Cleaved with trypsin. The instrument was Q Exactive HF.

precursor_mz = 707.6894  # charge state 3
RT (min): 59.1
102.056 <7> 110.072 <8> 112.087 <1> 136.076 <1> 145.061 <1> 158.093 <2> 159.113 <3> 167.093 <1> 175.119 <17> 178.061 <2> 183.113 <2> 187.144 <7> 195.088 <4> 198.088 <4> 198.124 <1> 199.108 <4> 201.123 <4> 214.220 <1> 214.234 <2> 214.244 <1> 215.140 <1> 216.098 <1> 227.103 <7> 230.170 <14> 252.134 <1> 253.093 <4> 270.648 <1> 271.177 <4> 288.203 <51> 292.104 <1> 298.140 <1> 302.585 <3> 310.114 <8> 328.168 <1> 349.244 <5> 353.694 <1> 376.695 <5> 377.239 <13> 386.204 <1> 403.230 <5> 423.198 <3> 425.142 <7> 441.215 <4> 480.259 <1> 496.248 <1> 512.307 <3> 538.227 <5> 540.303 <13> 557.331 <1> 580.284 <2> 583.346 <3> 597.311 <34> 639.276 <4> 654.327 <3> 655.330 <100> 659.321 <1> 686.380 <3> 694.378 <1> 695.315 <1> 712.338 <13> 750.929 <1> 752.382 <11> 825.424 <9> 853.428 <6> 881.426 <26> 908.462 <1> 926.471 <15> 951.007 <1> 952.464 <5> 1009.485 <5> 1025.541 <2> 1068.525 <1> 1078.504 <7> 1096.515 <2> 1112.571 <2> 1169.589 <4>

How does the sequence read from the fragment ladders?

The uncharged mass of the precursor at m/z 707.6894 (3+) is 2120.046 Da.

y series (read from the C-terminus; start 19.018, water plus a proton):
y1 175.119: +156.101 = R
y2 288.203: +113.084 = L/I
y3 403.230: +115.027 = D
y5 597.311: +194.081 = tentatively G + H, order unknown
y6 712.338: +115.027 = D
y7 825.424: +113.086 = L/I
y8 926.471: +101.047 = T
y9 1025.541: +99.070 = V
y10 1112.571: +87.030 = S
y11 1169.589: +57.018 = G
From the last y ion up to MH+: 951.46 = residues left unassigned

The b-ion series, read from the N-terminus, with a start of 1.007 (one proton):
b1 377.239: +376.232 = F with the terminal +229.16
b2 540.303: +163.064 = Y
b3 655.330: +115.027 = D
b4 752.382: +97.052 = P
b5 881.426: +129.044 = E
b6 952.464: +71.038 = A
b7 1009.485: +57.021 = G
b8 1096.515: +87.030 = S

Sequence with mass gaps: [TMT6plex]-FYDPEAGSVTLD<gap 194.081>DLR. L stands for leucine or isoleucine, which have the same mass.

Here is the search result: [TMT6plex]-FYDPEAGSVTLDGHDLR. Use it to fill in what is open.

194.081 Da is GH, whose residues add up to 194.080.
The peptide's calculated mass is 2120.038 Da.

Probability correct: 99%
What each peak is:
* 102.056 = imm. E
* 110.072 = imm. H
* 112.087 = imm. R-NH3
* 136.076 = imm. Y
* 145.061 = internal GS
* 158.093 = y1-NH3
* 167.093 = internal GH-CO
* 175.119 = y1
* 183.113 = internal VT-H2O
* 187.144 = internal TL-CO
* 195.088 = internal GH
* 198.088 = internal AGS-H2O
* 199.108 = internal PE-CO
* 201.123 = internal VT
* 215.140 = internal TL
* 216.098 = internal AGS
* 227.103 = internal PE
* 230.170 = cleaved tag
* 253.093 = internal HD
* 270.648 = y4++
* 271.177 = y2-NH3
* 288.203 = y2
* 298.140 = internal PEA
* 310.114 = internal DGH
* 349.244 = a1
* 377.239 = b1
* 386.204 = y3-NH3
* 403.230 = y3
* 423.198 = internal LDGH
* 425.142 = internal DGHD
* 512.307 = a2
* 540.303 = b2
* 580.284 = y5-NH3
* 597.311 = y5
* 655.330 = b3
* 695.315 = y6-NH3
* 712.338 = y6
* 752.382 = b4
* 825.424 = y7
* 853.428 = a5
* 881.426 = b5
* 908.462 = y8-H2O
* 926.471 = y8
* 952.464 = b6
* 1009.485 = b7
* 1025.541 = y9
* 1068.525 = a8
* 1078.504 = b8-H2O
* 1096.515 = b8
* 1112.571 = y10
* 1169.589 = y11